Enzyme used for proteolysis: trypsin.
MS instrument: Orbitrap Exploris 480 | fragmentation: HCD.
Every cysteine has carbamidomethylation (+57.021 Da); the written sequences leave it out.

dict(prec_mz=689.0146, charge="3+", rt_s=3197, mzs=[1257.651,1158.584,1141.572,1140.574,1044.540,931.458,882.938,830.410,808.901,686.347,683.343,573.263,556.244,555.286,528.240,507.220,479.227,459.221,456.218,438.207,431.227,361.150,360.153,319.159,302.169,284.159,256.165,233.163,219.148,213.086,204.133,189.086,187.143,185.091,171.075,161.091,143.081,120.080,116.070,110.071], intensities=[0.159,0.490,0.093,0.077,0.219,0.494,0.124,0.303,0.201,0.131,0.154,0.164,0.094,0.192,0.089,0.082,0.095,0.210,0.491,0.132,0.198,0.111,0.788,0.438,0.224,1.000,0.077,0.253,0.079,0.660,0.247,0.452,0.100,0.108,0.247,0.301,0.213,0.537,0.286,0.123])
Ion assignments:
m/z 204.13: y(2)
m/z 319.16: y(3)
m/z 456.22: y(4)
m/z 555.29: y(5)
m/z 683.34: y(6)
m/z 830.41: y(7)
m/z 931.46: y(8)
m/z 1044.54: y(9)
m/z 1158.58: y(10)
m/z 1257.65: y(11)
m/z 808.90: y(14) 2+
m/z 189.09: b(2)
m/z 302.17: b(3)
m/z 438.21: y(4)-H2O
m/z 1140.57: y(10)-H2O
m/z 171.08: b(2)-H2O
m/z 284.16: b(3)-H2O
m/z 431.23: b(4)-H2O
m/z 161.09: a(2)
m/z 185.09: int(PD-CO)
m/z 213.09: int(PD)
m/z 360.15: int(FPD)
m/z 459.22: int(PDFV)
m/z 507.22: int(FPDF)
m/z 573.26: int(PDFVN)
m/z 686.35: int(PDFVNL)
m/z 110.07: imm H
m/z 120.08: imm F
m/z 1141.57: y(10)-H2O 13C
Top candidate: STIFPDFVNLTFQVHN[Deamidated]GK
Assignment confidence: 99%
Mods: deamidation on N16
Matched intensity: 85%
Bonds covered: 13 of 17
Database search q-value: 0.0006
Order not fixed by the main ion series: S1-T2, P5-F7, G17-K18